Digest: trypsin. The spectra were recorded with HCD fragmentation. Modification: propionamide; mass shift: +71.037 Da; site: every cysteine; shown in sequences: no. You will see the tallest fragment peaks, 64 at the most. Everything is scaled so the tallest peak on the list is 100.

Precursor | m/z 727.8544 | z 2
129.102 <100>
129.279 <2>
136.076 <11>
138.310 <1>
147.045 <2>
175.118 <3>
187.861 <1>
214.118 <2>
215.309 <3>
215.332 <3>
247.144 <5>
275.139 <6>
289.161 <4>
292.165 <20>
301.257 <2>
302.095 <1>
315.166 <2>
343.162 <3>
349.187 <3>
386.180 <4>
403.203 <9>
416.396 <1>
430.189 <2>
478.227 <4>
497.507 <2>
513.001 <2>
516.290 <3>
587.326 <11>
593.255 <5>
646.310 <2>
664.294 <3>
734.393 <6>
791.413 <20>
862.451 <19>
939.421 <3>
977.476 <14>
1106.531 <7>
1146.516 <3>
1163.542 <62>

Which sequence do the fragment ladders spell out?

Precursor neutral mass is 1453.694 Da (m/z 727.8544, charge state 2+).

y series, read from the C-terminus, beginning at water plus a proton (19.018):
y1 175.118: +156.100 = R
y? 289.161: +114.043 = possibly N, or G + G
y? 403.203: +114.042 = N
y? 516.290: +113.087 = L/I
y? 587.326: +71.036 = A
y? 734.393: +147.067 = F
y? 791.413: +57.020 = G
y? 862.451: +71.038 = A
y? 977.476: +115.025 = D
y? 1106.531: +129.055 = E
y? 1163.542: +57.011 = G
Subtract the last y ion from the whole peptide (MH+): 291.16 = possibly K + Y

Beginning at a proton (1.007), read the b ions from the N-terminus:
b2 292.165: +291.158 = possibly K + Y
b3 349.187: +57.022 = G
b4 478.227: +129.040 = E
b5 593.255: +115.028 = D
b6 664.294: +71.039 = A
b? 939.421: +275.127 = possibly F + Q, or K + M(+15.99)

These singly charged ions give only part of the sequence: <gap 291.158>GEDAGFALN<gap 114.043>R. Leu and Ile weigh the same, so both are written L.

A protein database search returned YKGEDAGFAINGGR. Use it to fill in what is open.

Gap 291.158 -> YK (291.158)
Gap 114.043 -> GG (114.043)
The whole peptide comes to 1453.695 Da, against 1453.694 measured.

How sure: very strong
Assigned peaks: {"y_12": 1163.542, "y_8": 791.413, "b_2": 292.165, "y_9": 862.451, "y_10": 977.476, "Y immonium": 136.076, "y_6": 587.326, "y_4": 403.203, "y_11": 1106.531, "b_2-17": 275.139, "y_7": 734.393, "b_5": 593.255, "b_4": 478.227, "y_4-17": 386.180, "y_3": 289.161, "b_3": 349.187, "y_1": 175.118, "y_5": 516.290, "b_6": 664.294, "b_9": 939.421, "y_12-17": 1146.516, "internal KGE": 315.166, "internal KGED": 430.189}